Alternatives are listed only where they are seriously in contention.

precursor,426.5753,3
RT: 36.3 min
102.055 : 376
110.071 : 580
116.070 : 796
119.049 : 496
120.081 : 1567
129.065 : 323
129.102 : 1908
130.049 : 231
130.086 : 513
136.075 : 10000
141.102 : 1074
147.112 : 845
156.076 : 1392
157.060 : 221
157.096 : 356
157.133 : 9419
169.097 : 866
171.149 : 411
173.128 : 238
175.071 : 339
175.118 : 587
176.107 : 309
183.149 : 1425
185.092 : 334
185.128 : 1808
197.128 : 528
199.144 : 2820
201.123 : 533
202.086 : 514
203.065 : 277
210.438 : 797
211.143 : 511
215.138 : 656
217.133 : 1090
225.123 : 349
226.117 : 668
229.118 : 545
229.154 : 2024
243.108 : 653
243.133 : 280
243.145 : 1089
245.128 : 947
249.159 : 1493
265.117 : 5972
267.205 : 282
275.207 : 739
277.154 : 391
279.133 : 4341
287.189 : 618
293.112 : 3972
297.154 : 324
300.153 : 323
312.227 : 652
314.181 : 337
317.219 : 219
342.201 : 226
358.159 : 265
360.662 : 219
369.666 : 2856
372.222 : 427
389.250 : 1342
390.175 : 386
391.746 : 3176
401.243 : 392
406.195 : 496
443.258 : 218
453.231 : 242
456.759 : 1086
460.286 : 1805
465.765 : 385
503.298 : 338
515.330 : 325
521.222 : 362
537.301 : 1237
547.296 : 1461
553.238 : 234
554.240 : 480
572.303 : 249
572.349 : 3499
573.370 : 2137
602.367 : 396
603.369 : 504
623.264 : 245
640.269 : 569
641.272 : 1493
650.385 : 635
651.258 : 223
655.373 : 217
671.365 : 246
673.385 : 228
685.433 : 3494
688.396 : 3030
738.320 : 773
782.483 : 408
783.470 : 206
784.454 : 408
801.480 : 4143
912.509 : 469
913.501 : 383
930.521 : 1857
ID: ALYELDLANKK
P(correct): 0.99
Close rivals: n/a
Mods: none
Elemental formula: C58H96N14O18
Theoretical neutral mass: 1276.7027 Da
Error: +1.1 ppm
Bonds covered: 9 of 10
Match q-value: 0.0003
Protein: Major antigen-like (LOC116302483, A0A6P8IMP2)
Location: 2483-2493
Measured neutral mass: 1276.704 Da
Fragment assignments: 136.075: immonium Y, 157.133: a2, 801.480: y7, 688.396: y6, 573.370: y5, 129.102: y1-H2O, 930.521: y8, 185.128: b2, 460.286: y4, 547.296: y9^2, 389.250: y3, 456.759: y8-H2O^2, 147.112: y1, 275.207: y2, 287.189: y5^2, 130.086: y1-NH3, 406.195: int(LYE), 912.509: y8-H2O, 372.222: y3-NH3, 784.454: y7-NH3, 401.243: y7^2, 465.765: y8^2, 913.501: y8-NH3, 102.055: immonium E, 521.222: int(YELD), 314.181: int(ANK), 300.153: int(DLA), 358.159: int(ELD), 572.303: b5-H2O, 671.365: y6-NH3, 342.201: int(LDL), 443.258: y4-NH3, 783.470: y7-H2O

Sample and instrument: The analysed material came from Actinia fragacea. Protease: trypsin. The instrument was Q Exactive HF.